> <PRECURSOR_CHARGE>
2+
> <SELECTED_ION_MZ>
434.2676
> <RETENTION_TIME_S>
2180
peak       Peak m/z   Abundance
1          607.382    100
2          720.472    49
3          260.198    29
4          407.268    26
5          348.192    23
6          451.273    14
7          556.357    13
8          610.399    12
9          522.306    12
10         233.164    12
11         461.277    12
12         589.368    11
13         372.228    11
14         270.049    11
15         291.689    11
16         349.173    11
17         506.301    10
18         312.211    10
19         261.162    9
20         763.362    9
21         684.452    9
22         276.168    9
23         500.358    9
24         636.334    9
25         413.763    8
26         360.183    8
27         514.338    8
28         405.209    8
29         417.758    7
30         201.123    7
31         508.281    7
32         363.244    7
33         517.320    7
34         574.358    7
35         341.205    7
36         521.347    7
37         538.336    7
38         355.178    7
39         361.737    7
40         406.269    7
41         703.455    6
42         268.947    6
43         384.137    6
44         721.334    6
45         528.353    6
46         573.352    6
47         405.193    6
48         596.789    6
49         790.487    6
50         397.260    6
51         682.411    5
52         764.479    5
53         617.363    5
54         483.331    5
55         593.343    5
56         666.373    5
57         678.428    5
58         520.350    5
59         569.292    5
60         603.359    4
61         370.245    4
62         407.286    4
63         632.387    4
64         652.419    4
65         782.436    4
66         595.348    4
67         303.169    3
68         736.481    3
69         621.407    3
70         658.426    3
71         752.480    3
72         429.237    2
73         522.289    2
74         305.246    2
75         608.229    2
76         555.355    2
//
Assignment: FLSIFLK 50%; or FLSLFLK 50%
Assignments for the leading candidate:
233.16,a2
260.20,y2
261.16,b2
348.19,b3
407.27,y3
461.28,b4
520.35,y4
589.37,y5-H2O
607.38,y5
720.47,y6

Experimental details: Material from Mus musculus was analysed. The sample: material: bone marrow myeloma cells; treatment: immunoprecipitation with anti-YBX1 antibody; extract: YBX1 immunoprecipitate, in-gel trypsin digest. The protein sample was treated with trypsin for digestion. Precursors were fragmented using CID; instrument: Q Exactive HF.